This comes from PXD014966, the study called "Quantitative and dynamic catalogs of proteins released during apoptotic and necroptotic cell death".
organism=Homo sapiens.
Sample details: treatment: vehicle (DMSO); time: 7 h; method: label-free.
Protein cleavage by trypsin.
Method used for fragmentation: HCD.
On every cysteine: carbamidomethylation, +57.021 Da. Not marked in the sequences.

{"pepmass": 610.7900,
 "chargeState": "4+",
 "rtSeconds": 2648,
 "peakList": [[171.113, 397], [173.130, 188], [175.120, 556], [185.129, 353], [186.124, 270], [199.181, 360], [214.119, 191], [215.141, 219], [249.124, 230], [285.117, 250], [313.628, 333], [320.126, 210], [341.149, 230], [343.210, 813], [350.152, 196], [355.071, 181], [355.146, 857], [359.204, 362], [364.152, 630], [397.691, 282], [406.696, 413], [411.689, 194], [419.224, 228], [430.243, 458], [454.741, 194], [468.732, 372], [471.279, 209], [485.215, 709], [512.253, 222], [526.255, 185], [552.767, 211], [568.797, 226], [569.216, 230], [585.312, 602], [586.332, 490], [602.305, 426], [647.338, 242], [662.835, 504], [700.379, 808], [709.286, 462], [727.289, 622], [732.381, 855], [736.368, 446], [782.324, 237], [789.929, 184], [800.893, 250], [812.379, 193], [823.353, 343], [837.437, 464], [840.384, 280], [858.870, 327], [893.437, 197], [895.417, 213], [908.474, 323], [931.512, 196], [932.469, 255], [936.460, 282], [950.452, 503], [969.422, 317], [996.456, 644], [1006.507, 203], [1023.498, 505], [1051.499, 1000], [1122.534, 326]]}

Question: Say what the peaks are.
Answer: y1 +R (175.120) | y3 +PS (359.204) | y4 +A (430.243) | y6 +GV (586.332) | y7 +N (700.379) | y8 +H (837.437) | y8++ (419.224) | y9 +A (908.474) | y9++ (454.741) | y10 +D (1023.498) | y10++ (512.253) | y11++ +I (568.797) | y13++ +TS (662.835) | y14++ +F (736.368) | y15++ +E (800.893) | y18++ +GTI (936.460) | b4++ (285.117) | b5++ +G (313.628) | b6 +T (727.289) | b6++ (364.152) | b7 +I (840.384) | b8 +E (969.422) | b8++ (485.215) | b6-H2O (709.286) | b6-H2O++ (355.146) | b7-NH3 (823.353) | b7-H2O++ (411.689) | VA internal (171.113) | TI internal (215.141) | FT internal (249.124)

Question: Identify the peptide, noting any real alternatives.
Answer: RCHDGTIEFTSIDAHNGVAPSR
Match confidence: near certain
Close rivals: n/a

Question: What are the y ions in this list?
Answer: y1, y3, y4, y6, y7, y8, y9, y10, y11, y13, y14, y15 and y18.

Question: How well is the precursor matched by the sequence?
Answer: By calculation the m/z is 610.7910, which means an error of -1.7 ppm.

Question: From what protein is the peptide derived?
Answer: Serine/threonine-protein kinase VRK1 (VRK1, Q99986), residues 219 to 240.

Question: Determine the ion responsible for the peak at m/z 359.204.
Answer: The ion y3 gives the peak at m/z 359.204; it corresponds to the last 3 residues (PSR), charge 1+.